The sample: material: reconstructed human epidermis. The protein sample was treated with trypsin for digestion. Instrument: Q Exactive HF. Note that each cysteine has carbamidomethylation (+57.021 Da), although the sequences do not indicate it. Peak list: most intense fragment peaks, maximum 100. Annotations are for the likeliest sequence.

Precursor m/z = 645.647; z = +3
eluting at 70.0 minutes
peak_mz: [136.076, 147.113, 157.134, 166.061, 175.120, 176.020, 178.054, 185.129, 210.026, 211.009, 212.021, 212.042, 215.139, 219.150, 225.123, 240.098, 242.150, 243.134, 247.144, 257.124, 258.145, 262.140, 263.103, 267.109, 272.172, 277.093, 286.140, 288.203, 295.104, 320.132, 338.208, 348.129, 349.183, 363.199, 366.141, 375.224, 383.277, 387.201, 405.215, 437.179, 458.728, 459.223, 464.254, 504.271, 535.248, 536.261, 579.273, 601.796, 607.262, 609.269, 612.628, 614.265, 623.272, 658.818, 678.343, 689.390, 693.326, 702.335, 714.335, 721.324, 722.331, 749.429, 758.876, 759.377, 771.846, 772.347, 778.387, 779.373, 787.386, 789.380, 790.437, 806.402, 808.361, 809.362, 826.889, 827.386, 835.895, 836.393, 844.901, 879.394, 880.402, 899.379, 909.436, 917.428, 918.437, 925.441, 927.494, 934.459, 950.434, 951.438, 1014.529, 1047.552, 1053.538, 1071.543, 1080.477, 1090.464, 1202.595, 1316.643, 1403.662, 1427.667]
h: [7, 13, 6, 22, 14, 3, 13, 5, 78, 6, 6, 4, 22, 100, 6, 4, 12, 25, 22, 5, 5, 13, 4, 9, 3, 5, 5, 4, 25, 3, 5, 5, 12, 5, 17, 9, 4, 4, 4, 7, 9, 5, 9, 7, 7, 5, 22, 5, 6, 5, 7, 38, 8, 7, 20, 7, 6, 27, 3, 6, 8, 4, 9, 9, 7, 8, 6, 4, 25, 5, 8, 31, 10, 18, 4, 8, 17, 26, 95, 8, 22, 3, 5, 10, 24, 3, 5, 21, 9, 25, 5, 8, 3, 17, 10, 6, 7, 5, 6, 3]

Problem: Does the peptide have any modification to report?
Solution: Yes. Mods: deamidation on N3.

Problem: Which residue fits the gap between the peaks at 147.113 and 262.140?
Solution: A residue mass of 115.027, that of aspartate (D), matches the observed gap of 115.027.

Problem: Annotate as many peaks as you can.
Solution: y1 +K 147.11 | y2 +D 262.14 | y3 +L 375.22 | y4 +E 504.27 | y6 +GK 689.39 | y7 +T 790.44 | y8 +H 927.49 | y8(2+) 464.25 | y9 +S 1014.53 | y10 +G 1071.54 | y11 +M 1202.60 | y11(2+) 601.80 | y12 +N 1316.64 | y12(2+) 658.82 | y13 +S 1403.66 | y13(2+) 702.34 | y14(2+) +L 758.88 | y15(2+) +G 787.39 | y16(2+) +N[Deamidated] 844.90 | y17(2+) +F 918.44 | y17(3+) 612.63 | b2 +VF 247.14 | y7-NH3(2+) 387.20 | y10-H2O 1053.54 | y13-H2O(2+) 693.33 | y15-H2O(2+) 778.39 | y16-H2O(2+) 835.90 | y16-NH3(2+) 836.39 | y17-H2O(2+) 909.44 | b15-H2O(2+) 771.85 | b15-NH3(2+) 772.35 | a2 219.15 | int EL-CO 215.14 | int EL-H2O 225.12 | int EL 243.13 | int KE 258.15 | int FN[Deamidated] 263.10 | int N[Deamidated]GL 286.14 | y14(2+)+i 759.38

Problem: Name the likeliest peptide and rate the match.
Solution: VFN[Deamidated]GLSNMGSHTGKELDK (prob. 0.99)